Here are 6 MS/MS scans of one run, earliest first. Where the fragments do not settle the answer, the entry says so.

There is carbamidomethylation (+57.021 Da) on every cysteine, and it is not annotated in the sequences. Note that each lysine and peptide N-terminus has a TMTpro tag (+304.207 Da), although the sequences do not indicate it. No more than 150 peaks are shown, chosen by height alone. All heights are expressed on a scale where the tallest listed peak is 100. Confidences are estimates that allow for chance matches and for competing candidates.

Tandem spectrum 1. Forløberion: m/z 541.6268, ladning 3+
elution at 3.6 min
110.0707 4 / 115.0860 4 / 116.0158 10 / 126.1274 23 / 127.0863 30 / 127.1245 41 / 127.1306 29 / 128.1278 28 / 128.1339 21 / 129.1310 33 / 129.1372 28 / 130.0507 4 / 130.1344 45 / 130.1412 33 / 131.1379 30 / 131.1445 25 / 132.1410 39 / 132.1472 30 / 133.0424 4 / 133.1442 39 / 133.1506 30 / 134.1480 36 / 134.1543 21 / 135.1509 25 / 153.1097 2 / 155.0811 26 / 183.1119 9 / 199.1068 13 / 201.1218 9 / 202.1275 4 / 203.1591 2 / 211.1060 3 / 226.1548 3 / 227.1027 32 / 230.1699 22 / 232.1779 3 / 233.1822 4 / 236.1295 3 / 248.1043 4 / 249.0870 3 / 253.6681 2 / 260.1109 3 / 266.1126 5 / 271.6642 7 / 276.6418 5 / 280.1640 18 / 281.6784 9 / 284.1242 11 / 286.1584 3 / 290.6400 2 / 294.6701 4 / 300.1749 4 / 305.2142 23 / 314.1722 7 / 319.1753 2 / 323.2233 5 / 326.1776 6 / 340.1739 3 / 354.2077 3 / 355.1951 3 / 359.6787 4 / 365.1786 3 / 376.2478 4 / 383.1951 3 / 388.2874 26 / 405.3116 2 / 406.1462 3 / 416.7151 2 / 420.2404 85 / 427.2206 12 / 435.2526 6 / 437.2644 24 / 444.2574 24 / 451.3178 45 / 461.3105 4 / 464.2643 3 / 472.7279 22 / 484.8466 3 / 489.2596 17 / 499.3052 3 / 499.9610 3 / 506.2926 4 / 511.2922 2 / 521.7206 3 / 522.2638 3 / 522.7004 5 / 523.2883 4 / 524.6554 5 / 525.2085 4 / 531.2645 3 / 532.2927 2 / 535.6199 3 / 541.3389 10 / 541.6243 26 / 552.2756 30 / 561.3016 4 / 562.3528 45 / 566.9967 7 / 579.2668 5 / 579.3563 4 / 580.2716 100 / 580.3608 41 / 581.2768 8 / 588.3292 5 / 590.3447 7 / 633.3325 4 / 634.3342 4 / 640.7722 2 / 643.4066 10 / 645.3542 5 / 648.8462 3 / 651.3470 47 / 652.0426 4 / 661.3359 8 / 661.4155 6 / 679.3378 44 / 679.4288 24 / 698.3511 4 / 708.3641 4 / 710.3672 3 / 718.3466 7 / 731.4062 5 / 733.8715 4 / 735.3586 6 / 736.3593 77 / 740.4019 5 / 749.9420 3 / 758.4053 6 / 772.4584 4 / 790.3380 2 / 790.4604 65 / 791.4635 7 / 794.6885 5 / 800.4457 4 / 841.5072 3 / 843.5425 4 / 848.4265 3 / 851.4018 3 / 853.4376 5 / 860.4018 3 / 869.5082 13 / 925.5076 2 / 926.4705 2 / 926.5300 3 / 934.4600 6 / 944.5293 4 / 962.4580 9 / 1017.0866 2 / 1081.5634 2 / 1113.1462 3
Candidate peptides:
- DCVGPE[Dehydrated]VEK (confidence 0.80)
- DCVGPEVE[Dehydrated]K (confidence 0.10)
Too few site-determining ions to place the modification firmly.
Protein match: Phosphoglycerate kinase 1 (PGK1, P00558)
Matched peaks (best match):
mz,ion
126.13,tag reporter
127.09,internal GP-CO
127.12,tag reporter
127.13,tag reporter
128.13,tag reporter
128.13,tag reporter
129.13,tag reporter
129.14,tag reporter
130.13,tag reporter
130.14,tag reporter
131.14,tag reporter
131.14,tag reporter
132.14,tag reporter
132.15,tag reporter
133.04,immonium C(cam)
133.14,tag reporter
133.15,tag reporter
134.15,tag reporter
134.15,tag reporter
135.15,tag reporter
155.08,internal GP
183.11,internal E[Dehydrated]V-CO
211.11,internal E[Dehydrated]V
248.10,internal GPE[Dehydrated]-H2O
266.11,internal GPE[Dehydrated]
281.68,y2-H2O++
305.21,whole tag
365.18,internal VGPE[Dehydrated]
420.24,b1+
435.25,y5-H2O++
444.26,y5++
451.32,y1+
535.62,precursor-H2O+++
541.62,precursor+++
552.28,a2+
562.35,y2-H2O+
580.27,b2+
580.36,y2+
581.28,b2+ isotope
651.35,a3+
661.42,y3-H2O+
679.34,b3+
679.43,y3+
708.36,a4+
718.35,b4-H2O+
736.36,b4+
790.46,y4+
791.46,y4+ isotope
869.51,y5-H2O+
926.53,y6-H2O+
944.53,y6+

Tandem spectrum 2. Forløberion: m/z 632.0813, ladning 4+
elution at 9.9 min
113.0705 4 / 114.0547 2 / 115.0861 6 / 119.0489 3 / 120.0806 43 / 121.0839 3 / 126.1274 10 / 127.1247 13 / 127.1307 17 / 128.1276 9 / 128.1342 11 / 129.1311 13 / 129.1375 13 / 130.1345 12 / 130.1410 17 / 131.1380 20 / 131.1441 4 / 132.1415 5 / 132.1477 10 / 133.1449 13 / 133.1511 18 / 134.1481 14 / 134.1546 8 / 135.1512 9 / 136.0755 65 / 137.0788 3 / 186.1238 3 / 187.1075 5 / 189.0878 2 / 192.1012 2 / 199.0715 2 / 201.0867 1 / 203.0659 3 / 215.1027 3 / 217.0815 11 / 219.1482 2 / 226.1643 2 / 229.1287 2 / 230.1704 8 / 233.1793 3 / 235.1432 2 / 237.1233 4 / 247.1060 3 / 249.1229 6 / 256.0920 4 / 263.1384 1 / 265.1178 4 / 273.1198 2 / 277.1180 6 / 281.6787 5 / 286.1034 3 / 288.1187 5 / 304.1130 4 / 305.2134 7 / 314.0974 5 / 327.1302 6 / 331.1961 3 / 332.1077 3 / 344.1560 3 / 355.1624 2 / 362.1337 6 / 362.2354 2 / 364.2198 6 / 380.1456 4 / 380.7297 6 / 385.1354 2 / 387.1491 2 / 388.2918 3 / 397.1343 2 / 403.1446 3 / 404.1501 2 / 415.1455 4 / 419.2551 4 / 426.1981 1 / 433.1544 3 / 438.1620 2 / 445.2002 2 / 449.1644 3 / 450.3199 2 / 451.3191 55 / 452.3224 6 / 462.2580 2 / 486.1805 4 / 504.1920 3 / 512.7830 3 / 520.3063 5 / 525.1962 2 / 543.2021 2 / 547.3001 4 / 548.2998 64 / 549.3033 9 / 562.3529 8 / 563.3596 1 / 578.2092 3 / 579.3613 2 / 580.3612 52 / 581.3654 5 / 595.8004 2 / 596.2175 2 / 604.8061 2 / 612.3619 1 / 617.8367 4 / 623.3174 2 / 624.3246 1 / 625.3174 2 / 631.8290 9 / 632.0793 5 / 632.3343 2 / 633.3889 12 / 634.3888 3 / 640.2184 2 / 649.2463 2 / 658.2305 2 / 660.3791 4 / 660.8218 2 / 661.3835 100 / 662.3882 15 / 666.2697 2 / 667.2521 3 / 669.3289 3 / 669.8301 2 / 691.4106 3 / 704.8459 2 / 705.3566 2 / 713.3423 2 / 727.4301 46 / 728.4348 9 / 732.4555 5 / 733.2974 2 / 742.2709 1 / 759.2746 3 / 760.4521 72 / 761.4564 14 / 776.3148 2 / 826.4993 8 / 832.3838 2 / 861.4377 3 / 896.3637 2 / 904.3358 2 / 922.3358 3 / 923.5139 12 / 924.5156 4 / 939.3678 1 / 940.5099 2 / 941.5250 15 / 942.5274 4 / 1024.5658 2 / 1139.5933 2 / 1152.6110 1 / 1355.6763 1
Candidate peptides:
- GGELVYTDSEARDVFEK selected as M+2 (confidence 0.90)
PTMs: only the fixed ones
Share of listed intensity explained: 83%
Protein match: Plectin (PLEC, Q15149)
Order not fixed by the main ion series: S9-E10, A11-R12
Matched peaks:
mz,ion
120.08,immonium F
121.08,immonium F isotope
126.13,tag reporter
127.12,tag reporter
127.13,tag reporter
128.13,tag reporter
128.13,tag reporter
129.13,tag reporter
129.14,tag reporter
130.13,tag reporter
130.14,tag reporter
131.14,tag reporter
131.14,tag reporter
132.14,tag reporter
132.15,tag reporter
133.14,tag reporter
133.15,tag reporter
134.15,tag reporter
134.15,tag reporter
135.15,tag reporter
136.08,immonium Y
137.08,immonium Y isotope
187.11,internal DV-CO
189.09,internal TD-CO
199.07,internal TD-H2O
201.09,internal EA
203.07,internal DS
215.10,internal DV
217.08,internal TD
226.16,y1++
235.14,internal VY-CO
237.12,internal YT-CO
247.11,internal YT-H2O
249.12,internal FE-CO
263.14,internal VY
265.12,internal YT
277.12,internal FE
281.68,y2-H2O++
286.10,internal TDS-H2O
288.12,internal SEA
304.11,internal TDS
305.21,whole tag
314.10,internal DSE-H2O
332.11,internal DSE
362.13,internal YTD-H2O
362.24,b1+
364.22,y3++
380.15,internal YTD
403.14,internal DSEA
404.15,internal DSEA isotope
419.26,b2+
433.15,internal TDSE
451.32,y1+
452.32,y1+ isotope
520.31,a3+
548.30,b3+
549.30,b3+ isotope
562.35,y2-H2O+
563.36,y2-H2O+ isotope
580.36,y2+
581.37,y2+ isotope
633.39,a4+
634.39,a4+ isotope
661.38,b4+
662.39,b4+ isotope
727.43,y3+
728.43,y3+ isotope
732.46,a5+
760.45,b5+
761.46,b5+ isotope
826.50,y4+
923.51,b6+
924.52,b6+ isotope
941.53,y5+
942.53,y5+ isotope
1024.57,b7+
1139.59,b8+
1355.68,b10+

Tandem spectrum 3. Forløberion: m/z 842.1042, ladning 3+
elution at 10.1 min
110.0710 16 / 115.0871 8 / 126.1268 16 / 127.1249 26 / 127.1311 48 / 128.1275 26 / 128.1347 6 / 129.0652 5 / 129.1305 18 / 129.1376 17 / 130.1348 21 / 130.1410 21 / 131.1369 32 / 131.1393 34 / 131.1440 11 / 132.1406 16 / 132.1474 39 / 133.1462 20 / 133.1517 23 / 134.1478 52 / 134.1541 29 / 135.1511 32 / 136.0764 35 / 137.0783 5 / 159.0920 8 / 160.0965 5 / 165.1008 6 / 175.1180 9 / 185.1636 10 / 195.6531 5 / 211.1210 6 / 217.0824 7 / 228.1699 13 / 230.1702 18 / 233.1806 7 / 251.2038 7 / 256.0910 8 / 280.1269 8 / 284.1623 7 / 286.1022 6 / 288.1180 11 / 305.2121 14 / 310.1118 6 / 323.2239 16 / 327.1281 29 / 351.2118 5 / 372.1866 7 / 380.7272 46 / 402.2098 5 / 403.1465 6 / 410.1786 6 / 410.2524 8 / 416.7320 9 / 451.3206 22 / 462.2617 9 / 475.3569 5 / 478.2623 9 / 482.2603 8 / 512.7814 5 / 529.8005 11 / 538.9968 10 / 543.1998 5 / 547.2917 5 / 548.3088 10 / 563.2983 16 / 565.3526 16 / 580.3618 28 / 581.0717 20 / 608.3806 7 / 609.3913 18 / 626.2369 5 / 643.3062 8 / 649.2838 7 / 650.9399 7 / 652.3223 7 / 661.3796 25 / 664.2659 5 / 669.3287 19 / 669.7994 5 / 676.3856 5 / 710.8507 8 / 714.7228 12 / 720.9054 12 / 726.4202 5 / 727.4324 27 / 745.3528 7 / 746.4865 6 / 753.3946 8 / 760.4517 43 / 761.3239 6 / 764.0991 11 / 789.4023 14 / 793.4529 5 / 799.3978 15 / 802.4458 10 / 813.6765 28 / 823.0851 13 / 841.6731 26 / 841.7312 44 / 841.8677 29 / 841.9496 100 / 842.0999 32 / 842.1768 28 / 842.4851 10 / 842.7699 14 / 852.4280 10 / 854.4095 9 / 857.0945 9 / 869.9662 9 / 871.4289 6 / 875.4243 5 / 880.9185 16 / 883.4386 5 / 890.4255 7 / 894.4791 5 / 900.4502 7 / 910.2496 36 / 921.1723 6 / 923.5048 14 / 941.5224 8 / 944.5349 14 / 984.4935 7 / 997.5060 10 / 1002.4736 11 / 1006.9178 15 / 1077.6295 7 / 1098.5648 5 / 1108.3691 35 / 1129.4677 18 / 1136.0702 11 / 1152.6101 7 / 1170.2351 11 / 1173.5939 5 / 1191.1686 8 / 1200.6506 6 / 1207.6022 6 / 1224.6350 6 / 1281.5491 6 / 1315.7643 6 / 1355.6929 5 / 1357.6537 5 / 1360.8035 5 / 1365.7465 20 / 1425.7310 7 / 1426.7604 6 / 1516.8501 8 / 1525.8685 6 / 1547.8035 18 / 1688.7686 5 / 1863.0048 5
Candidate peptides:
- GGELVYTDSEARDVFEK selected as M+1 (confidence 0.90)
PTMs: only the fixed ones
Share of listed intensity explained: 35%
Protein match: Plectin (PLEC, Q15149)
Order not fixed by the main ion series: G1-E3, T7-R12, D13-V14
Matched peaks:
mz,ion
126.13,tag reporter
127.12,tag reporter
127.13,tag reporter
128.13,tag reporter
128.13,tag reporter
129.13,tag reporter
129.14,tag reporter
130.13,tag reporter
130.14,tag reporter
131.14,tag reporter
131.14,tag reporter
131.14,tag reporter
132.14,tag reporter
132.15,tag reporter
133.15,tag reporter
133.15,tag reporter
134.15,tag reporter
134.15,tag reporter
135.15,tag reporter
136.08,immonium Y
137.08,immonium Y isotope
305.21,whole tag
451.32,y1+
462.26,y5-H2O++
548.31,b3+
580.36,y2+
661.38,b4+
727.43,y3+
760.45,b5+
890.43,b14-NH3++
923.50,b6+
941.52,y5+

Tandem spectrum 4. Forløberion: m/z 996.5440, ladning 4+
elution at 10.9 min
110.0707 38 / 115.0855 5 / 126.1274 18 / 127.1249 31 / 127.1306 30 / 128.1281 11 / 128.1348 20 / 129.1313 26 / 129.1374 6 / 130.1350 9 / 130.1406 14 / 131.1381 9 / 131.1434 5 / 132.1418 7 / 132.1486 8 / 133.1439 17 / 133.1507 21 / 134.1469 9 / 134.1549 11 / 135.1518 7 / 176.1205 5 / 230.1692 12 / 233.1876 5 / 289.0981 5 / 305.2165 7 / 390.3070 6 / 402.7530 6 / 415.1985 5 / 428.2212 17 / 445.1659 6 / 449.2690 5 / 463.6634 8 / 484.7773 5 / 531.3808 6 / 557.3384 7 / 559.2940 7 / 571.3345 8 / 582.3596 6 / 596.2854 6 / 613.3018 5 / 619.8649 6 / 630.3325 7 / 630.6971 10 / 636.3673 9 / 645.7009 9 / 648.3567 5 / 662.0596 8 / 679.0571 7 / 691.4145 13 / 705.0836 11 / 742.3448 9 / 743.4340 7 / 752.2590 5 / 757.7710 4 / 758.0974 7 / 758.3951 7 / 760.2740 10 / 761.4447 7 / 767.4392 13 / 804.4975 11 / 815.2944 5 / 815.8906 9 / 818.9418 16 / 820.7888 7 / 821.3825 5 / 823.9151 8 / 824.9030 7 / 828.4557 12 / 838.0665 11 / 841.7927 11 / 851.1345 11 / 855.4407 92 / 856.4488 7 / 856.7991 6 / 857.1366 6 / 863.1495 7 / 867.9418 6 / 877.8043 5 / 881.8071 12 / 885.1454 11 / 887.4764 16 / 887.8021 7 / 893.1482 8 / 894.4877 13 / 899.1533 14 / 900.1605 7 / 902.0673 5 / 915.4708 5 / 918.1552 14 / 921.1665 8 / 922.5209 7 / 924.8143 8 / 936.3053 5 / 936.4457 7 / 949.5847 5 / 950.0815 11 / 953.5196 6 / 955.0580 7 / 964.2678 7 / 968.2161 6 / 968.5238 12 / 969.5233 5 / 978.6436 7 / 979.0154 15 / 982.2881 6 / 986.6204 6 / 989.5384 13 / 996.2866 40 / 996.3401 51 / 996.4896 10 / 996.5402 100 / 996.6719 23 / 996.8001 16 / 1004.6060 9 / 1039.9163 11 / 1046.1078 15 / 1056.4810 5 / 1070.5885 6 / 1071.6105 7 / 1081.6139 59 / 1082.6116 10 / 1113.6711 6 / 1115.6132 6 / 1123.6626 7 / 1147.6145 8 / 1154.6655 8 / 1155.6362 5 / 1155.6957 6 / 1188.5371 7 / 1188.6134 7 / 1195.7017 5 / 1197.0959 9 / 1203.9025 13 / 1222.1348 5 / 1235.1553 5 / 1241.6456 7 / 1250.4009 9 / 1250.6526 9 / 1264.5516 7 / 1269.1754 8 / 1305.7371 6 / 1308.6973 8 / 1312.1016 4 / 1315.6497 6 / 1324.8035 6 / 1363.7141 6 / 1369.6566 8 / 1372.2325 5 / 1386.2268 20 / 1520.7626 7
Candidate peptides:
- IICILSHPIKNTNDANSCQIIIPQNQVNR selected as M+1 (confidence 0.95)
PTMs: only the fixed ones
Share of listed intensity explained: 50%
Protein match: Rab GDP dissociation inhibitor alpha (GDI1, P31150)
Order not fixed by the main ion series: I1-I2, L5-S6, I9-N11, T12-N13, A15-C18, Q19-I20, N25-R29
Matched peaks:
mz,ion
110.07,immonium H
126.13,tag reporter
127.12,tag reporter
127.13,tag reporter
128.13,tag reporter
128.13,tag reporter
129.13,tag reporter
129.14,tag reporter
130.14,tag reporter
130.14,tag reporter
131.14,tag reporter
131.14,tag reporter
132.14,tag reporter
132.15,tag reporter
133.14,tag reporter
133.15,tag reporter
134.15,tag reporter
134.15,tag reporter
135.15,tag reporter
390.31,a1+
428.22,y7++
445.17,internal NTND
531.38,b2+
571.33,b7++
613.30,y5-NH3+
619.86,b8++
630.33,y5+
691.41,b3+
705.08,b13+++
743.43,b14+++
758.40,y6+
804.50,b4+
855.44,y7+
856.45,y7+ isotope
887.48,b18+++
915.47,y21+++
949.58,b11++
950.08,b11++ isotope
968.52,y8+
969.52,y8+ isotope
986.62,b6-H2O+
996.29,precursor++++
996.54,precursor++++ isotope
1004.61,b6+
1081.61,y9+
1082.61,y9+ isotope
1123.66,b7-H2O+
1305.74,y11-NH3+
1363.71,y21-H2O++
1386.23,b19-NH3++

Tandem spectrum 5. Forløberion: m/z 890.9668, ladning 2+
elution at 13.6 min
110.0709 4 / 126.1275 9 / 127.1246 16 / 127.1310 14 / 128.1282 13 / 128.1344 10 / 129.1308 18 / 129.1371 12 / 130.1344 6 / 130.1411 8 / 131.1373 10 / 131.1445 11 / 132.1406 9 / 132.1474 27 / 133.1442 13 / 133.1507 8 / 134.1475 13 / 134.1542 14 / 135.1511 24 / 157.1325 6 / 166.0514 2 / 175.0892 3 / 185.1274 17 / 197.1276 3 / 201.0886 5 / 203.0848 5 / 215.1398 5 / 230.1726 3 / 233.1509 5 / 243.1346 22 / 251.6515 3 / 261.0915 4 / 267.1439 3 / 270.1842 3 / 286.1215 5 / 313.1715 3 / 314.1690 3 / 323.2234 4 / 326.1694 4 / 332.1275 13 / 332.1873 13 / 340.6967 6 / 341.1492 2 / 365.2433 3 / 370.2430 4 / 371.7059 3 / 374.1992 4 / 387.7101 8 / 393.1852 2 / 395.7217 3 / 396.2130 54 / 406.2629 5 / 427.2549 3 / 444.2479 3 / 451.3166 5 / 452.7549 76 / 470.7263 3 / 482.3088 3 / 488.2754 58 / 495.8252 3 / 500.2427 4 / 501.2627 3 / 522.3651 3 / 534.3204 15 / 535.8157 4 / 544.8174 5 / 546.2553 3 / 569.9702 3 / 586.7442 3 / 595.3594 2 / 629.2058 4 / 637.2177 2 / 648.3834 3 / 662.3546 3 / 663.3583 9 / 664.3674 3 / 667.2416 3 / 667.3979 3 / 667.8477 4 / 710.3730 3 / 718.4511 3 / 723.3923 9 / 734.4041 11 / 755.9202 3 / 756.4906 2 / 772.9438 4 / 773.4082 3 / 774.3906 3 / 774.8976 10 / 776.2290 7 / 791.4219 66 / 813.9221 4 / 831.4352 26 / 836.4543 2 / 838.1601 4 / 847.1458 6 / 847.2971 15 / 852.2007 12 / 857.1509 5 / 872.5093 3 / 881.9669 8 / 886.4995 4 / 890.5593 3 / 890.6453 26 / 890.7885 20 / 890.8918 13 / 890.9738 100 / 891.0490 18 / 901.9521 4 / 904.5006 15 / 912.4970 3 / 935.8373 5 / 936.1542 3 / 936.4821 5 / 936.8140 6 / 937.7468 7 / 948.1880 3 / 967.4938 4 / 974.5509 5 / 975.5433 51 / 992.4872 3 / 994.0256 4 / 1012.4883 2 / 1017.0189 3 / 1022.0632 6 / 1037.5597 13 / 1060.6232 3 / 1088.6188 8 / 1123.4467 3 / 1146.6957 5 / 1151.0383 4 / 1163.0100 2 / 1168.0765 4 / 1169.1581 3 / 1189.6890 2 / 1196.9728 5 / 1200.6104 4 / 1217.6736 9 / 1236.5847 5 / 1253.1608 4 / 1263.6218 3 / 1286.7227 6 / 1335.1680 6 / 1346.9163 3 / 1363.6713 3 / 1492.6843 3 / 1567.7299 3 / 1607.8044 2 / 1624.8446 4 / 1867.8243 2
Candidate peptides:
- TQEQLALEMAELT (confidence 0.99)
PTMs: only the fixed ones
Share of listed intensity explained: 42%
Protein match: Moesin (MSN, P26038)
Termini: one end was not made by the enzyme
Order not fixed by the main ion series: M9-E11, L12-T13
Matched peaks:
mz,ion
126.13,tag reporter
127.12,tag reporter
127.13,tag reporter
128.13,tag reporter
128.13,tag reporter
129.13,tag reporter
129.14,tag reporter
130.13,tag reporter
130.14,tag reporter
131.14,tag reporter
131.14,tag reporter
132.14,tag reporter
132.15,tag reporter
133.14,tag reporter
133.15,tag reporter
134.15,tag reporter
134.15,tag reporter
135.15,tag reporter
215.14,y2-H2O+
233.15,y2+
314.17,internal ALE
332.13,internal EMA
406.26,b1+
427.25,internal LALE
534.32,b2+
546.26,y5-H2O+
663.36,b3+
664.37,b3+ isotope
773.41,b4-H2O+
774.39,b4-NH3+
791.42,b4+
881.97,precursor-H2O++
886.50,b5-H2O+
890.97,precursor++
904.50,b5+
975.54,b6+
1088.62,b7+
1217.67,b8+

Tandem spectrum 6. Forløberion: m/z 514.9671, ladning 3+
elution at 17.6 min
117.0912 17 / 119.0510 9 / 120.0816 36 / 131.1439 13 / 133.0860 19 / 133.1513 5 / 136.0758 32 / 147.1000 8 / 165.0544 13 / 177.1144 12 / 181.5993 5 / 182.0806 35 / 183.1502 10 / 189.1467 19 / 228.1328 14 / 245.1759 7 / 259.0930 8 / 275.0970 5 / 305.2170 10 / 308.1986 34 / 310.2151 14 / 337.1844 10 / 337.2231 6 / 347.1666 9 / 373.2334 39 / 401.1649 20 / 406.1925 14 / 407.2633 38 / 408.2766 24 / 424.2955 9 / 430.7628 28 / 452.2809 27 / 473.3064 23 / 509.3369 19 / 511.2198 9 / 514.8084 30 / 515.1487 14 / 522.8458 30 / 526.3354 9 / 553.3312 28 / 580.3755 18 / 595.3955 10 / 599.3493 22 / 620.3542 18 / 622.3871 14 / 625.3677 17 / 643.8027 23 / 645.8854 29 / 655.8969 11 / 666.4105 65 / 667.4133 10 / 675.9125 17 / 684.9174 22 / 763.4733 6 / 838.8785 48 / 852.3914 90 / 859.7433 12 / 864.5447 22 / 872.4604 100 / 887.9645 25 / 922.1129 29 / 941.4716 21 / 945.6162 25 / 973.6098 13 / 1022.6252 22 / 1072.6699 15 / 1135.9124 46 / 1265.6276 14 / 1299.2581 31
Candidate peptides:
- FTLPPLVFAAY (confidence 0.99)
PTMs: only the fixed ones
Share of listed intensity explained: 20%
Protein match: Vacuolar protein sorting-associated protein 35 (VPS35, Q96QK1)
Termini: one end was not made by the enzyme
Order not fixed by the main ion series: P5-L6, F8-A10
Matched peaks:
mz,ion
120.08,immonium F
131.14,tag reporter
133.15,tag reporter
136.08,immonium Y
182.08,y1+
424.30,a1+
452.28,b1+
553.33,b2+
666.41,b3+
667.41,b3+ isotope
763.47,b4+
973.61,b6+
1072.67,b7+

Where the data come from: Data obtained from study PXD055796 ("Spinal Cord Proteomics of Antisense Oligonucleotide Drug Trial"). organism=Homo sapiens. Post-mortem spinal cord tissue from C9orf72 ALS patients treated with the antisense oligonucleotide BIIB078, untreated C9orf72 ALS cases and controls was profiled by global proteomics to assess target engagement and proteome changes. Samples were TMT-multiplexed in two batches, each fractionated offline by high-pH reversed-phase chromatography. Conditions of this sample: run type: fraction series; material: spinal cord tissue; extract: high-pH reversed-phase peptide fraction; fraction: 49. The proteins were cleaved with trypsin. The peptide ions were fragmented by HCD; the mass spectrometer was Orbitrap Astral.